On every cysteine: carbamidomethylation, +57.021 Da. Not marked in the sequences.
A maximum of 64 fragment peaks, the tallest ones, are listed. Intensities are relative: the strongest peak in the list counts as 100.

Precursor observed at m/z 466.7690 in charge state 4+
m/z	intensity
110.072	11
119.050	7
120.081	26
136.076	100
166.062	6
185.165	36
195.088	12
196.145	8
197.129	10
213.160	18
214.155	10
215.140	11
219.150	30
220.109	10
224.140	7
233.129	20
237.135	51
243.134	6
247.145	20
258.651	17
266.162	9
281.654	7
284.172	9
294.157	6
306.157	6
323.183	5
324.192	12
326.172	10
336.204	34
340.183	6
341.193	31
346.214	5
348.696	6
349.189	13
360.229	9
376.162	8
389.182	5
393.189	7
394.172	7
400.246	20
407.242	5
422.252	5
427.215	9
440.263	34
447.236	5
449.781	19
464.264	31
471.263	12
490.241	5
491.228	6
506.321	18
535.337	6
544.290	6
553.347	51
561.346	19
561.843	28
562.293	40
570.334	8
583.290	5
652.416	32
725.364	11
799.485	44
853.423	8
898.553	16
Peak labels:
imm Y	136.076
y5+	553.347
b2+	237.135
y7+	799.485
int(IV-CO)	185.165
b3+	336.204
y4+	440.263
y6+	652.416
y3+	341.193
int(VF-CO)	219.150
y10-NH3++	561.843
imm F	120.081
int(VF)	247.145
y7++	400.246
b4++	233.129
y8++	449.781
int(IV)	213.160
y9++	506.321
y8+	898.553
int(GH)	195.088
b6+	725.364
imm H	110.072
int(VQ(deam)P)	326.172
b7++	427.215
y2+	284.172
int(IVF)	360.229
y2-H2O+	266.162
b7+	853.423
b5++	281.654
int(VGH)	294.157
b5-H2O+	544.290
b4-H2O+	447.236
int(LVGH)	407.242
y3-H2O+	323.183
y4-H2O+	422.252
int(VFV)	346.214
int(PYQ)	389.182
Sequence: VHVQ(deam)PYQIVFVLVGHK (55%) / VHVQPYQ(deam)IVFVLVGHK (40%)
From protein: Ras-related protein Rab-39B (RAB39B, Q96DA2); Residues: 109-124

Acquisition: The biological source of the sample is Homo sapiens. Protein cleavage by trypsin. MS/MS fragmentation: HCD.